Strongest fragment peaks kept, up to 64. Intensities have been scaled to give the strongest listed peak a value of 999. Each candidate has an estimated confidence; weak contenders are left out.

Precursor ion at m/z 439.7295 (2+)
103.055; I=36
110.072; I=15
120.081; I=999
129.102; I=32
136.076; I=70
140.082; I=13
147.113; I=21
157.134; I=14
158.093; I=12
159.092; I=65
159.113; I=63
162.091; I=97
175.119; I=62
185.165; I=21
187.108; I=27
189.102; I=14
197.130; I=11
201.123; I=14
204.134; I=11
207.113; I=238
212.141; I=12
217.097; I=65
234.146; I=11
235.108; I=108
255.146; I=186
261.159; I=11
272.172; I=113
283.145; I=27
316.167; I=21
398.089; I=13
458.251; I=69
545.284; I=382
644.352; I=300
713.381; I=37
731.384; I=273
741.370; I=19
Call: FSVSWPR
Conf.: 0.99
Molecular formula: C42H59N11O10
Precursor mass error: -0.2 ppm
Intensity explained: 87%
Cleavages seen: 6 of 6
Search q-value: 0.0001
Species: Bacillus subtilis
Neutral mass: 877.444 Da
Peak assignments: 120.081 = imm F | 158.093 = y1-NH3 | 159.092 = imm W | 159.113 = internal-SV-CO | 175.119 = y1 | 187.108 = internal-SV | 207.113 = a2 | 217.097 = b2-H2O | 235.108 = b2 | 255.146 = y2-NH3 | 272.172 = y2 | 316.167 = b3-H2O | 458.251 = y3 | 545.284 = y4 | 644.352 = y5 | 713.381 = y6-H2O | 731.384 = y6

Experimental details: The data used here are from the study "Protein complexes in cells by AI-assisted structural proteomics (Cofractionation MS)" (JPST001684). Sampled organism(s): Bacillus subtilis subsp. subtilis str. 168. Experimental condition: strain: 168. Protease used: trypsin. Instrument used: Q Exactive.